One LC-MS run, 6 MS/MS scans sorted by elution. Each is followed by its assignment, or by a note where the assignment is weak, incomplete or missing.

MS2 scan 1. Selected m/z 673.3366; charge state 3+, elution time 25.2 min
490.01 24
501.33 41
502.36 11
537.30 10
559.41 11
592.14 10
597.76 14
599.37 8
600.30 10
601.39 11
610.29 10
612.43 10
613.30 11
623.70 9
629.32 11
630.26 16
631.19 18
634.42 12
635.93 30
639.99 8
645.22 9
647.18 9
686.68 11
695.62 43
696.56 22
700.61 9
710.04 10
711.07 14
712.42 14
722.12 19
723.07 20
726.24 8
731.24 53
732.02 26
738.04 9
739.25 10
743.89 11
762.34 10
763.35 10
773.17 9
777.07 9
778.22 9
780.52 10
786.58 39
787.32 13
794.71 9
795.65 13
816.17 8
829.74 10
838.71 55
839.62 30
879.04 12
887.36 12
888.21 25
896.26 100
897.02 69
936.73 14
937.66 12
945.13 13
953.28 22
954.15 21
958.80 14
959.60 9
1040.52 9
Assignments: y4 (537.30) | y11^2 (647.18) | y12^2 (695.62) | y13^2 (731.24) | y15^2 (838.71) | y16^2 (896.26) | y17^2 (953.28) | b6 (629.32) | b7 (726.24) | b10 (1040.52) | b16^2 (879.04) | b17^2 (936.73)
First choice: LNDSQAPKADAQQNKFN(+0.98)K
ID confidence: strong
Also possible: LNDSQAPKADAQQN(+0.98)KFNK, very weak
The site of the modification is ambiguous.
Chemical formula: C85H136N26O31
Calculated monoisotopic mass: 2016.9865 Da
From protein: Immunoglobulin G-binding protein A (spa, P38507)

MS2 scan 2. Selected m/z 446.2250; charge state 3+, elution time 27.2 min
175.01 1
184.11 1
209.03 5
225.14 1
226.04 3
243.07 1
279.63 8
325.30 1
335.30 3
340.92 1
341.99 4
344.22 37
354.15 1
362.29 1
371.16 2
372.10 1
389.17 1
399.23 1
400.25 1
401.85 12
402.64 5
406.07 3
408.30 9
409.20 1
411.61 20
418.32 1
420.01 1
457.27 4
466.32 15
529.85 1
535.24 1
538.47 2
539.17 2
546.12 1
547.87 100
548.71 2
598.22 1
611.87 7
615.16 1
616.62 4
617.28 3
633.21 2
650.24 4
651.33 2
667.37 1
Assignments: y5 (650.24) | y9^2 (547.87) | b6-18^2 (335.30) | b5^2 or y7^3 (279.63) | a3 or b6^2 (344.22) | y5 iso1 (651.33)
First choice: LEEEGEQ(+0.98)FVKK
ID confidence: moderate
Also possible: none in contention

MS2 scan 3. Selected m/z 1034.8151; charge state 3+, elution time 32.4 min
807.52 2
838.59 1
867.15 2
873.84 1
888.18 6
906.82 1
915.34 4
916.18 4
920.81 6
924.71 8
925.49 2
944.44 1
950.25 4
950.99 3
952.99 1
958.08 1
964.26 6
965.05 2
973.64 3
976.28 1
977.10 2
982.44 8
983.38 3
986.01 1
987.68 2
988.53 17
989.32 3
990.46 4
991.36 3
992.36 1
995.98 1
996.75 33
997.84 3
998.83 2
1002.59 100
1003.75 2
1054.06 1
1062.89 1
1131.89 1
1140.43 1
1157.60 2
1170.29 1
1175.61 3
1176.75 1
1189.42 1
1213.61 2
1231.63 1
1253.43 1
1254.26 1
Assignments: y10 (1175.61) | y25^3 (996.75) | y10-18 (1157.60) | b16-98^2 (915.34) | p-98^3 (1002.59) | y10 iso1 (1176.75)
First choice: DLDRPESQS(+79.97)PKRPPEDFETPSGERPR
ID confidence: weak
Also possible: DLDRPES(+79.97)QSPKRPPEDFETPSGERPR, very weak
The site of the modification is ambiguous.

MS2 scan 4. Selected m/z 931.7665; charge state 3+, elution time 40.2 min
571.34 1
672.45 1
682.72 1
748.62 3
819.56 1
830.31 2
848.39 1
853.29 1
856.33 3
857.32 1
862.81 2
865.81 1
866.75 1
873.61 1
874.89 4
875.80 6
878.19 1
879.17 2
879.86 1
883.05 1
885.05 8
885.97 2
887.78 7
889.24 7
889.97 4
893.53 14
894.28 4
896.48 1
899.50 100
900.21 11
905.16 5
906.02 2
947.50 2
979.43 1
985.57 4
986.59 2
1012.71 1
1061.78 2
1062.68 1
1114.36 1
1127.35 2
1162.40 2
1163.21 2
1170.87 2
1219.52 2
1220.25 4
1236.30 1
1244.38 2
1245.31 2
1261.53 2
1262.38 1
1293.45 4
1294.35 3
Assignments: y9 (985.57) | y18^2 (1061.78) | y20^2 (1162.40) | y16-98^2 (874.89) | y22-98^2 (1244.38) | p-98^3 (899.50) | y9 iso1 (986.59)
First choice: AHFNAMFQPSS(+79.97)PTRRPGFSPTSHR
ID confidence: moderate
Also possible: AHFNAMFQPS(+79.97)SPTRRPGFSPTSHR, very weak; AHFNAMFQPSSPTRRPGFS(+79.97)PTSHR, very weak
The site of the modification is ambiguous.
From protein: General transcription factor 3C polypeptide 2 (GTF3C2, Q8WUA4)

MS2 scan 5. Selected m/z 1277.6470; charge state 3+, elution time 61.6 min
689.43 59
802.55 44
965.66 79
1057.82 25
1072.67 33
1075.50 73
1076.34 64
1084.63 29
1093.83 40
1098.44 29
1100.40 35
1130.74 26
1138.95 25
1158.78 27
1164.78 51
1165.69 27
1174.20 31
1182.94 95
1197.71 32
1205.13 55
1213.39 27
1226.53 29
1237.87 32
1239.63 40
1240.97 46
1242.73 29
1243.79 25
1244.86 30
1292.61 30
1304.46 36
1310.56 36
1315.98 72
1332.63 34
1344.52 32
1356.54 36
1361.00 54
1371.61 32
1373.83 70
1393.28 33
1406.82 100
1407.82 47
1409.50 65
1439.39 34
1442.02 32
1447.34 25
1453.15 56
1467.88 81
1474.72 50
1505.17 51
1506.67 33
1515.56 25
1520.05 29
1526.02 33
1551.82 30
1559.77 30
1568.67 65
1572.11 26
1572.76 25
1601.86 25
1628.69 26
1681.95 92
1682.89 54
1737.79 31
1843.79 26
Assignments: y6 (689.43) | y7 (802.55) | y8 (965.66) | y9 (1093.83) | y10 (1164.78) | y12 (1406.82) | y13 (1520.05) | y19^2 (1075.50) | y21^2 (1182.94) | y22^2 (1239.63) | y24^2 (1373.83) | y31^2 (1737.79) | y31^3 (1158.78) | b13 (1467.88) | b15 (1681.95) | b22^2 (1213.39) | b27^2 (1515.56) | b28^2 (1572.11) | b29^2 (1628.69) | y10 iso1 (1165.69) | y12 iso1 (1407.82) | b15 iso1 (1682.89)
First choice: IDEPLEGSEDRIITITGTQDQIQNAQYLLQN(+0.98)SVK
ID confidence: moderate
Also possible: IDEPLEGSEDRIITITGTQDQIQNAQYLLQ(+0.98)NSVK, very weak
The site of the modification is ambiguous.
From protein: Heterogeneous nuclear ribonucleoprotein K (HNRNPK, P61978)

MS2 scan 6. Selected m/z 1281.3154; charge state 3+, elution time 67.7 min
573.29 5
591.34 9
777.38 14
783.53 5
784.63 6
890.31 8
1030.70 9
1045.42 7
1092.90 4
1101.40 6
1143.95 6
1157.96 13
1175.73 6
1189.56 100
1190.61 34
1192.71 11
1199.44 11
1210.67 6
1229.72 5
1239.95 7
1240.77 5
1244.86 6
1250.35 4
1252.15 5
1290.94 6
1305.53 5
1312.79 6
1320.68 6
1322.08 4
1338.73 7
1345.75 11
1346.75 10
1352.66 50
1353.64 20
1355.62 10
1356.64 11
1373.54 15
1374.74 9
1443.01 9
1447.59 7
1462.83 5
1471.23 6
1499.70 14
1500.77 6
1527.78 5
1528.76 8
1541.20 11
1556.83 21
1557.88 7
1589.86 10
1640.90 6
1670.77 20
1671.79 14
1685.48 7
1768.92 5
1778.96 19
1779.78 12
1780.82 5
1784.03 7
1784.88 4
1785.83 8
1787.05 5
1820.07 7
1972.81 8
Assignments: y12 (1244.86) | y13 (1345.75) | y22^2 (1157.96) | y25^2 (1322.08) | b11 (1199.44) | b14 (1527.78) | b15 (1640.90) | b22^2 (1192.71) | b27^2 (1443.01) | b29^2 (1556.83) | b31^2 (1670.77) | b34^2 (1820.07) | b28^2 or a14 (1499.70) | y13 iso1 (1346.75)
First choice: MIQTPDADLDVTNIIQ(+0.98)ADEPTTLTTNALDLNSVLGK
ID confidence: very weak
Also possible: MIQTPDADLDVTNIIQADEPTTLTTN(+0.98)ALDLNSVLGK, very weak; MIQTPDADLDVTN(+0.98)IIQADEPTTLTTNALDLNSVLGK, very weak; MIQTPDADLDVTNIIQADEPTTLTTNALDLN(+0.98)SVLGK, very weak
The site of the modification is ambiguous.

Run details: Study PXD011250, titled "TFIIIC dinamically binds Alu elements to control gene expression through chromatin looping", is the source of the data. The sample is from Homo sapiens. The study examines how the RNA polymerase III factor TFIIIC binds Alu elements and shapes long-range chromatin contacts that control cell-cycle gene expression, notably during serum starvation. Chromatin immunoprecipitation of the TFIIIC subunit GTF3C2 (with rabbit IgG as control) from human breast cancer cells was followed by mass spectrometry to identify co-bound proteins. Conditions of this sample: extract: chromatin immunoprecipitation, on-bead tryptic digest. The enzyme used for digestion was trypsin. MS/MS on LTQ Orbitrap Velos, fragmentation by CID. Fragment masses are of low resolution, good to about 0.5 m/z.